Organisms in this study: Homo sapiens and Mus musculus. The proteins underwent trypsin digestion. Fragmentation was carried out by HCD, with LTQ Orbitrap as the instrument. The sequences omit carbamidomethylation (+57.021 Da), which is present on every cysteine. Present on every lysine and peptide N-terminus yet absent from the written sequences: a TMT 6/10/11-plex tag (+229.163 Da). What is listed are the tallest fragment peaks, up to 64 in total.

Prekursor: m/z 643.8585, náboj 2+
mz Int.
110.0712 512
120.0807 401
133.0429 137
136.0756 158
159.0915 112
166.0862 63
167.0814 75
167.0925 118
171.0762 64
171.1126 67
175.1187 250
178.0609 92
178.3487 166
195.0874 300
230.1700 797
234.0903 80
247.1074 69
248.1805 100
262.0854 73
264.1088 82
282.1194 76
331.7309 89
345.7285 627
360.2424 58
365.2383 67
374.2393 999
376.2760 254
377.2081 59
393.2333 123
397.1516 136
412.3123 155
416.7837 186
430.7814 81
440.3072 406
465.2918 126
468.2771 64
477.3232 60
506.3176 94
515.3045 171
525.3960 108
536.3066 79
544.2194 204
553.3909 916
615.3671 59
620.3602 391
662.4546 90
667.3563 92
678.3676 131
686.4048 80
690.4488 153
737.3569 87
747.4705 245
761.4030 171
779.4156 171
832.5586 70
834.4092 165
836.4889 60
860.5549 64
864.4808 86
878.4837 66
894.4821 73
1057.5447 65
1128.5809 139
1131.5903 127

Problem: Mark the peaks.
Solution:
- y1, 175.1187
- y5, 667.3563
- y7, 894.4821
- b1, 393.2333
- b2, 506.3176
- b3, 620.3602
- b5, 864.4808
- a1, 365.2383
- a5, 836.4889
- imm F, 120.0807
- imm Y, 136.0756
- whole tag, 230.1700

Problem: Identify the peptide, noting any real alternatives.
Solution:
- YLNPFFTR (high)

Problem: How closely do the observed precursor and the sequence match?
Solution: Referenced to the computed m/z of 643.8584, the error is +0.2 ppm.

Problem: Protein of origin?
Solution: Sodium/hydrogen exchanger 8 (SLC9A8, Q9Y2E8, Homo sapiens), residues 534 to 541 (other genes whose proteins hold it: 1).

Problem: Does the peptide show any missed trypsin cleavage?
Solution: No.

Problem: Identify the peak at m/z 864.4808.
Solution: The ion b5 gives the peak at m/z 864.4808; it corresponds to the first 5 residues (YLNPF), charge 1+.